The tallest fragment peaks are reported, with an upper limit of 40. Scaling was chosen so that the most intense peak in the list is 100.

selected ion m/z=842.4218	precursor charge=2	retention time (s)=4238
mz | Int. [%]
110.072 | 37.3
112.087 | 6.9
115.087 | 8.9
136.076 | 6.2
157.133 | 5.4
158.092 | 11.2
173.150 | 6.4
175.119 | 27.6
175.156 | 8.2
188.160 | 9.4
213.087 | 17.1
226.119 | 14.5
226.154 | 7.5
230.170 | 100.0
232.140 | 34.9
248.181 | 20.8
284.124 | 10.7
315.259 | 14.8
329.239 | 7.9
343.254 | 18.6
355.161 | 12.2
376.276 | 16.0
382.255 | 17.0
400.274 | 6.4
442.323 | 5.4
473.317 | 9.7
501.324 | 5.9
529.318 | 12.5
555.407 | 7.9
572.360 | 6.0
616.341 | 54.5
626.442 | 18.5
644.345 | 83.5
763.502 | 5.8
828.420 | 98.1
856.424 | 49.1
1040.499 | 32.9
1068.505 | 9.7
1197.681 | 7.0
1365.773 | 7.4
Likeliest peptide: [TMT6plex]-LGEDPDPDAAIEGR, 99%
Formula: C68[13C]4H115N18[15N]O27
Theoretical neutral mass: 1682.8314 Da
Precursor error: -1.4 ppm
Share of listed intensity explained: 72%
Bonds covered: 8 of 13
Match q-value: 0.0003
Taxon: Bos taurus
Order taken from the database: P5-D6, P7-D8, A9-E12
Assignments: imm. R-NH3 (112.087) | y1-NH3 (158.092) | y1 (175.119) | DP internal (213.087) | cleaved tag (230.170) | y2 (232.140) | PDA internal (284.124) | a1 (315.259) | b1 (343.254) | PDAA internal (355.161) | b2 (400.274) | a3 (501.324) | b3 (529.318) | y6 (616.341) | b4 (644.345) | y8 (828.420) | b6 (856.424) | y10 (1040.499) | b8 (1068.505)

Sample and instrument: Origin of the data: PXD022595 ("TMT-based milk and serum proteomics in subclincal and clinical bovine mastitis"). Organism: Bos taurus. Experimental condition: material: serum. Proteins were proteolysed with trypsin. The instrument in this experiment was Q Exactive.